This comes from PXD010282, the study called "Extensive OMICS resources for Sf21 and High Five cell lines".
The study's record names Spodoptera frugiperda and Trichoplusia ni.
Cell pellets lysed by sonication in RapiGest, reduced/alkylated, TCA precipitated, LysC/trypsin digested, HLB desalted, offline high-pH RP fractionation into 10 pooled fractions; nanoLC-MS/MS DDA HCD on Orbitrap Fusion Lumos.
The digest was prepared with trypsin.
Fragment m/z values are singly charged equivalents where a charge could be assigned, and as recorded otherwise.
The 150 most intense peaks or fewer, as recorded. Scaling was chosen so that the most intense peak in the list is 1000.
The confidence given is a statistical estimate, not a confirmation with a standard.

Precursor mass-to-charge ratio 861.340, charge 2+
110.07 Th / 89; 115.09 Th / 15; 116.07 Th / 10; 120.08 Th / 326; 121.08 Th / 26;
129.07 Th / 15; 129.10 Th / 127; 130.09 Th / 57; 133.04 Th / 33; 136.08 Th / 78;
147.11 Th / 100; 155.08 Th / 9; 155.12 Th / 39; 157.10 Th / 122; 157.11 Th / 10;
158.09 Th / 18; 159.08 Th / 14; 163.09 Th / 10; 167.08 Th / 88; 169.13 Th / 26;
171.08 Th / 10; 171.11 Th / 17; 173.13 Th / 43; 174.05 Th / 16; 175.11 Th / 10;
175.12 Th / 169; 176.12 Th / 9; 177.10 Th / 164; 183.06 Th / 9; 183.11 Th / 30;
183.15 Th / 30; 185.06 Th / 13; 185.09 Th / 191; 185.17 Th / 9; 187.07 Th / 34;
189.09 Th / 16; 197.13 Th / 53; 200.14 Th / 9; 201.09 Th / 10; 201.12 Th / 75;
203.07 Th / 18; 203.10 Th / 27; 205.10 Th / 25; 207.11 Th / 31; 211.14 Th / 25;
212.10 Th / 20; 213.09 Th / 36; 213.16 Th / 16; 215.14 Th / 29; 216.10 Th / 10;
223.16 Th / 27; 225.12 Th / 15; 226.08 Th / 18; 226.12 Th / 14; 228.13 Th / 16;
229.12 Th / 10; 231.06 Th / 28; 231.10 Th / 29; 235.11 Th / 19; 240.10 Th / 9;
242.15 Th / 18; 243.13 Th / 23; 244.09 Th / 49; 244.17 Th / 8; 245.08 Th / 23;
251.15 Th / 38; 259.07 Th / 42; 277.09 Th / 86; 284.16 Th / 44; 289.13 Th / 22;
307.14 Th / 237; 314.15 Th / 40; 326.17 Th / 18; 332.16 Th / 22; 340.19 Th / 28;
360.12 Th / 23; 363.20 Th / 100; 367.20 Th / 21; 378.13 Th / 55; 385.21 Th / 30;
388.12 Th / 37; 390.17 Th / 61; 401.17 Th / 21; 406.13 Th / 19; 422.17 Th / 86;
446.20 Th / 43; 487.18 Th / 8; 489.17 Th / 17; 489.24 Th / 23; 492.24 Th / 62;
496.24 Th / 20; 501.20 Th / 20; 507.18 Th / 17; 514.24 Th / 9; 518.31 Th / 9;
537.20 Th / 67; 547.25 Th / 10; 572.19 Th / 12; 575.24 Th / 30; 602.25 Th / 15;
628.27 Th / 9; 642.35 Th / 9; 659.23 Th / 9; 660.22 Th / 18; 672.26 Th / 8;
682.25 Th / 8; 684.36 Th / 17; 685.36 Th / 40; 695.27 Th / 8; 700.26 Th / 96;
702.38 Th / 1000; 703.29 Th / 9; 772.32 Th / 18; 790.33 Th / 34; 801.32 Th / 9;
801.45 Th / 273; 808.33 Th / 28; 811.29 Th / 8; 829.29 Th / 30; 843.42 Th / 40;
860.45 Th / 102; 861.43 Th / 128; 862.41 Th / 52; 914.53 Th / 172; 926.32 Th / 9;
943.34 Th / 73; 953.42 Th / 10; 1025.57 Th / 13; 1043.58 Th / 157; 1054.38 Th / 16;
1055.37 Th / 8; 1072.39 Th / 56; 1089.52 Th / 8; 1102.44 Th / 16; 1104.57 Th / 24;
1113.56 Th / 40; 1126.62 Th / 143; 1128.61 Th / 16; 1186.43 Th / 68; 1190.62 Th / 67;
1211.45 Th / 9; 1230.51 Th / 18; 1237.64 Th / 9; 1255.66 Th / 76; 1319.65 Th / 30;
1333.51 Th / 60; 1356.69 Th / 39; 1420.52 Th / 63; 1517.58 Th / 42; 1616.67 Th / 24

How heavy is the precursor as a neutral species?
M = (m/z − 1.00728) × 2 = 1720.665 Da.

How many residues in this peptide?
Its length is 14 residues.

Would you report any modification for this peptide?
Yes, the peptide is modified: carbamidomethylation on C13.

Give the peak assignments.
y1 at 147.11, y2 at 307.14, y3 at 422.17, y4 at 537.20, y5 at 700.26, y6 at 829.29, y7 at 943.34, y8 at 1072.39, y9 at 1186.43, y10 at 1333.51, y11 at 1420.52, y12 at 1517.58, b2 at 205.10, y1-H2O at 129.10, y1-NH3 at 130.09, y2-H2O at 289.13, y5-H2O at 682.25, y6-H2O at 811.29, y7-NH3 at 926.32, y8-H2O at 1054.38, a2 at 177.10, internal FPS-H2O at 314.15, internal FPS at 332.16, internal PSFN at 446.20, internal NENE at 487.18, internal PSFNE at 575.24, Imm-F at 120.08, Imm-C(cam) at 133.04, Imm-Y at 136.08, Imm-F isotope at 121.08

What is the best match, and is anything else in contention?
1. GFPSFNENEYDDC(+57.02)K (prob. 99%)

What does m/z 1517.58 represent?
That's y12 at m/z 1517.58, in other words the last 12 residues (PSFNENEYDDCK), charge 1+.